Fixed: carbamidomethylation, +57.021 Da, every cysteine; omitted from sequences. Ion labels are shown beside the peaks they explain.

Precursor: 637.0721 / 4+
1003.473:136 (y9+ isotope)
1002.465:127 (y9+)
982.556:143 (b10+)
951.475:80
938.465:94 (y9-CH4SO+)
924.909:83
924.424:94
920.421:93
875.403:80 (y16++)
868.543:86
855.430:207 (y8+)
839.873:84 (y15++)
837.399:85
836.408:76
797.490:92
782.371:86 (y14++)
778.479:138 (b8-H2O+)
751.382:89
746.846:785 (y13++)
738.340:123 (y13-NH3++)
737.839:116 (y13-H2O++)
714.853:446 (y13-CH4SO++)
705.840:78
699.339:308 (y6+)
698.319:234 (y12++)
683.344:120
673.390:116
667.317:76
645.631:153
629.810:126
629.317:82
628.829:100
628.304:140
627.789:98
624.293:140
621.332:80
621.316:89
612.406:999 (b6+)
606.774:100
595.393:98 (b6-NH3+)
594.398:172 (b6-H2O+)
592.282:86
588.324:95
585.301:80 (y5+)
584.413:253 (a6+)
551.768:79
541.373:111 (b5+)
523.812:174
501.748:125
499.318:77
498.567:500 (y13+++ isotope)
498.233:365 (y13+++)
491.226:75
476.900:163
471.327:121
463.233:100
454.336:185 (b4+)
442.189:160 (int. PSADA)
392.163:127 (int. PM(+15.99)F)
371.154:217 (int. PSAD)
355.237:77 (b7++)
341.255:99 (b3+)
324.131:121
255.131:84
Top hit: KVIISAPSADAPM(+15.99)FVM(+15.99)GVNHETAK (confident, 99%)
Mods: oxidation on M13 and oxidation on M16; Error: -4.8 ppm; Intensity explained: 65%; Bond coverage: 14 of 23; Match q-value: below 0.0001; From protein: Glyceraldehyde-3-phosphate dehydrogenase (gapA, A0A1G5HCQ8); Residues: 117-140; Observed mass: 2544.259 Da; Residues whose order the peaks leave open: K1-I3, M13-V15, G17-V18, H20-K24

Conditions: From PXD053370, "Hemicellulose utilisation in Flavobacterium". The specimen is from Flavobacterium sp. F52. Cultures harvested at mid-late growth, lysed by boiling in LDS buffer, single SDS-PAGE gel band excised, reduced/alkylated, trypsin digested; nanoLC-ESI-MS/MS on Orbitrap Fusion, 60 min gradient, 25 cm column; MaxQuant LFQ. The protease here was trypsin. The measurements were made on Orbitrap Fusion.